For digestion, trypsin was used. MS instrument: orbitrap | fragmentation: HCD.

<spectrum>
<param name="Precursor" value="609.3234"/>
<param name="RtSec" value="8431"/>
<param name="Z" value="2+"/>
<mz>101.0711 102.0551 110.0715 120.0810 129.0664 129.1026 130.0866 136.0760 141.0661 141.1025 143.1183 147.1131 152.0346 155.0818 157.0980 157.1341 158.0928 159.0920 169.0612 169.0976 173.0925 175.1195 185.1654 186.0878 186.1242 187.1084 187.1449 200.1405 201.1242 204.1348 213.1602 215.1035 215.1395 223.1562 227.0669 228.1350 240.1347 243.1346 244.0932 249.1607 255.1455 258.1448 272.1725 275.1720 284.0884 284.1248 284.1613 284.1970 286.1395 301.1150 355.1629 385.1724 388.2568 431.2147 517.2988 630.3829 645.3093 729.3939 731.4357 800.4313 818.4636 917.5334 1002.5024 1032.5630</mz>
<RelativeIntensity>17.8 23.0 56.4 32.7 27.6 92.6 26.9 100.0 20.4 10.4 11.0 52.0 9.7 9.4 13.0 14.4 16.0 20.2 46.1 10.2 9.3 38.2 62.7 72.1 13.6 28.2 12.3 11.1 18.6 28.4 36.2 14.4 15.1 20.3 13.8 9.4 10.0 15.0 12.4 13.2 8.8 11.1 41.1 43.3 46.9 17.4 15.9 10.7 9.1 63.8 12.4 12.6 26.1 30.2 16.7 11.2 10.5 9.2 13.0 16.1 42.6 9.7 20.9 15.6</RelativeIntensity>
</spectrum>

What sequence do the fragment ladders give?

The precursor ion at m/z 609.3234 carries charge 2+, so its neutral mass is 1216.632 Da.

y series, C-terminal end first, starting from the mass of water plus a proton (19.018):
y1 147.1131: +128.0953 = K
y2 204.1348: +57.0217 = G
y3 275.1720: +71.0372 = A
y4 388.2568: +113.0848 = L/I
y5 517.2988: +129.0420 = E
y6 630.3829: +113.0841 = L/I
y7 731.4357: +101.0528 = T
y8 818.4636: +87.0279 = S
y9 917.5334: +99.0698 = V
y10 1032.5630: +115.0296 = D
Last y ion to MH+: 185.08 = a gap that could be A + N, or G + Q

From a start of one proton (1.007), the b ions read from the N-terminal end:
b2 186.0878: +185.0805 = a gap that could be A + N, or G + Q
b3 301.1150: +115.0272 = D

These steps get as far as <gap 185.0805>DVSTLELAGK, leaving the gaps open. I and L are not distinguished.

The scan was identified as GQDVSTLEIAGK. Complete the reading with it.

185.0805 = GQ (calculated 185.080)
The whole peptide comes to 1216.630 Da, against 1216.632 measured.

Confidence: confident, 99%
Peak labels: 147.1131 (y1), 204.1348 (y2), 275.1720 (y3), 388.2568 (y4), 517.2988 (y5), 630.3829 (y6), 731.4357 (y7), 818.4636 (y8), 917.5334 (y9), 1032.5630 (y10), 186.0878 (b2), 301.1150 (b3), 129.1026 (y1-H2O), 130.0866 (y1-NH3), 186.1242 (y2-H2O), 187.1084 (y2-NH3), 258.1448 (y3-NH3), 169.0612 (b2-NH3), 284.0884 (b3-NH3), 158.0928 (a2), 431.2147 (internal-STLE), 101.0711 (immonium Q), 102.0551 (immonium E)